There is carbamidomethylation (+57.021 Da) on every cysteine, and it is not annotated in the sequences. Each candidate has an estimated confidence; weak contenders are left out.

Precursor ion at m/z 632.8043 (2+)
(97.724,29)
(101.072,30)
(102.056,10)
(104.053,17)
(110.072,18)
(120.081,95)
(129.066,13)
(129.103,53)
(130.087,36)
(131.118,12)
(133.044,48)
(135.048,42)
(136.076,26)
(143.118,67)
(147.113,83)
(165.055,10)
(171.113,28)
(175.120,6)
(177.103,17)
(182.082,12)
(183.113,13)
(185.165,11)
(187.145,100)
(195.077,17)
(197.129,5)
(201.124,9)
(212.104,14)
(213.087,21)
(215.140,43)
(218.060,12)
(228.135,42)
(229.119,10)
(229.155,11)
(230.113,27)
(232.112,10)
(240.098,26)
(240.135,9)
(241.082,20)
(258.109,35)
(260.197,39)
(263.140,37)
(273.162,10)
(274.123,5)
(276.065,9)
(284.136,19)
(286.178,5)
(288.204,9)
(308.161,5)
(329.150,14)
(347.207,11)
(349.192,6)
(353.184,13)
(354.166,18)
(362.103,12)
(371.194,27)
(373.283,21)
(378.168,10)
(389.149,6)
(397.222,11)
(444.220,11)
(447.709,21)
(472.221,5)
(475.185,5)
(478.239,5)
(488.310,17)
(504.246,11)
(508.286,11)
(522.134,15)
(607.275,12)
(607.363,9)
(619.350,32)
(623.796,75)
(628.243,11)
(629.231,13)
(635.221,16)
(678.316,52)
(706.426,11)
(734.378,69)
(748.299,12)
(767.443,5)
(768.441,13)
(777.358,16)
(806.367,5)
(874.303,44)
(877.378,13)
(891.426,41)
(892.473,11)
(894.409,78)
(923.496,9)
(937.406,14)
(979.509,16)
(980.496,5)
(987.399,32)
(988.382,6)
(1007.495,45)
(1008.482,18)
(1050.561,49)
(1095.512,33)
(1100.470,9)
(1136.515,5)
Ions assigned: y_1 +K (147.11), y_2 +L (260.20), y_3 +L (373.28), y_4 +D (488.31), y_5 +M (619.35), y_6 +D (734.38), y_7 +C (894.41), y_7^2 (447.71), y_8 +L (1007.50), y_8^2 (504.25), b_2 +QE (258.11), b_3 +L (371.19), y_1-H2O (129.10), y_1-NH3 (130.09), y_7-NH3 (877.38), b_2-H2O (240.10), b_2-NH3 (241.08), b_3-H2O (353.18), b_3-NH3 (354.17), b_5-H2O (628.24), b_5-NH3 (629.23), b_7-H2O (874.30), b_8-H2O (987.40), b_8-NH3 (988.38), b_9-H2O (1100.47), a_1 (101.07), a_2 (230.11), precursor-H2O^2 (623.80), int(DMD) (362.10), int(LCD) (389.15), int(DMDL) (475.19), int(CDMD) (522.13), imm(E) (102.06), imm(M) (104.05), imm(C(cam)) (133.04)
Top candidate: QELCDMDLLK (prob. 99%)
PTMs: only the fixed ones | Elemental formula: C52H89N13O19S2 | Mass error: +8.0 ppm | Explained intensity: 45% | Cleavages seen: 8 of 9 | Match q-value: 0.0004 | From protein: Vitellogenin (NEMVEDRAFT_v1g205229, A7S177) | Precursor neutral mass: 1263.594 Da | Peptide ends: one end was not made by the enzyme | Residues whose order the peaks leave open: Q1-E2

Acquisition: Species: Nematostella vectensis. Sample conditions: material: whole polyps (3 females pooled); strain: North Carolina population; treatment: control (20 °C, normal conditions). The protease here was trypsin. Peptides were fragmented with HCD and the spectra were recorded on Q Exactive.